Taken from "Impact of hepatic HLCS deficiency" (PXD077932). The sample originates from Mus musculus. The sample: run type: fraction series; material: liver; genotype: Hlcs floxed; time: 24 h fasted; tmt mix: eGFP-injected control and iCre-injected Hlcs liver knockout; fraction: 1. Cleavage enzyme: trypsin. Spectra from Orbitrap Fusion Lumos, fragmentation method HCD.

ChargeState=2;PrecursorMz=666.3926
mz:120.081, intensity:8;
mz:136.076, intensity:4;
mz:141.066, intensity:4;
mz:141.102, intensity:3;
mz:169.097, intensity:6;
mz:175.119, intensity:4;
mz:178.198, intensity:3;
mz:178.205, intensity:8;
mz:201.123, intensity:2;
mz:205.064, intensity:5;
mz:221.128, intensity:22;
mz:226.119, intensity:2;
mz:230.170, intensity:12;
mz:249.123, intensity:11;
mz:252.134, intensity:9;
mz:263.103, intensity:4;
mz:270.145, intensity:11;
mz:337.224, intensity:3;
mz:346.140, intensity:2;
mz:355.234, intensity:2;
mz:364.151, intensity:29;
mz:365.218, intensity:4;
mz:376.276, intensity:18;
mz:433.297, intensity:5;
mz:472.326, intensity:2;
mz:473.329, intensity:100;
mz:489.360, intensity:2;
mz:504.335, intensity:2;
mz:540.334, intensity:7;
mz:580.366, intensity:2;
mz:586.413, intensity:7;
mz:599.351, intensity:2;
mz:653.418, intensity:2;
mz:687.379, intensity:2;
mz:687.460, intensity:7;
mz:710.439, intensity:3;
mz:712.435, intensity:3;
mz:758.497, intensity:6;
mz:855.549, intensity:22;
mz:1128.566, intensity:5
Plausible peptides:
1) TFDLPATIPK[TMT6plex] - 0.99
Error: +0.5 ppm; Bonds covered: 8 of 9; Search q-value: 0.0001; From protein: Intercellular adhesion molecule 1 (Icam1, P13597); Location: 213-222; Order not fixed by the main ion series: T1-F2
What each peak is: 376.276 [y1]; 473.329 [y2]; 586.413 [y3]; 687.460 [y4]; 758.497 [y5]; 855.549 [y6]; 249.123 [b2]; 364.151 [b3]; 346.140 [b3-H2O]; 221.128 [a2]; 141.102 [internal PA-CO]; 169.097 [internal PA]; 252.134 [internal PAT-H2O]; 263.103 [internal FD]; 270.145 [internal PAT]; 120.081 [immonium F]; 230.170 [whole tag]